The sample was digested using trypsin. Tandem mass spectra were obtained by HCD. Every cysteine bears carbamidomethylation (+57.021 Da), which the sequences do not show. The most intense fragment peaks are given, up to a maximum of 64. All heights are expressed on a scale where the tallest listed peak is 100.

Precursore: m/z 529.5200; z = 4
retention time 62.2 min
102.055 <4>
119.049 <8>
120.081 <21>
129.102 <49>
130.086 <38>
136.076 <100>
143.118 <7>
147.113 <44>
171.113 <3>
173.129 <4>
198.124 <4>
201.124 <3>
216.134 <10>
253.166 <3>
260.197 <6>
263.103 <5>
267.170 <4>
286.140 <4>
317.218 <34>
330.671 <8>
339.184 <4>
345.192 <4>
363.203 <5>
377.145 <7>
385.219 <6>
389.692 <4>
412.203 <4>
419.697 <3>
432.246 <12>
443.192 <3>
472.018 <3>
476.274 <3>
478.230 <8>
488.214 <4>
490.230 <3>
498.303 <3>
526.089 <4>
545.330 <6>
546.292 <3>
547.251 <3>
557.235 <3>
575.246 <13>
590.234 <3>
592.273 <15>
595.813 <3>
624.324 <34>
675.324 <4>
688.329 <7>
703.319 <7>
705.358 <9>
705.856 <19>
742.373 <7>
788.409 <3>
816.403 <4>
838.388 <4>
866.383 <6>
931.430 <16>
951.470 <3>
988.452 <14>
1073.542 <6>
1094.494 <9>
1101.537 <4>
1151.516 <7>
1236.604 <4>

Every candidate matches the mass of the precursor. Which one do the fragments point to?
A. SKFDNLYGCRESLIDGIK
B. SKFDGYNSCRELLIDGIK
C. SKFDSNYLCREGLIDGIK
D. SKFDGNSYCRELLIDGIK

Answer: A
Matches among the b and y ions: 13 for A, 8 for B, 8 for C and 8 for D.

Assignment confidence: almost certain, 99%
Marked peaks: 102.055 -> imm(E), 120.081 -> imm(F), 129.102 -> y1-H2O+, 130.086 -> y1-NH3+, 136.076 -> imm(Y), 143.118 -> GI-CO internal, 147.113 -> y1+, 171.113 -> GI internal, 173.129 -> SL-CO internal, 198.124 -> b2-H2O+, 201.124 -> SL internal, 216.134 -> b2+, 260.197 -> y2+, 263.103 -> FD internal, 286.140 -> IDG internal, 317.218 -> y3+, 345.192 -> b3-H2O+, 363.203 -> b3+, 377.145 -> FDN internal, 432.246 -> y4+, 478.230 -> b4+, 490.230 -> FDNL internal, 545.330 -> y5+, 575.246 -> b5-NH3+, 592.273 -> b5+, 595.813 -> y10++, 624.324 -> y11++, 688.329 -> b6-NH3+, 705.358 -> b6+, 705.856 -> y12++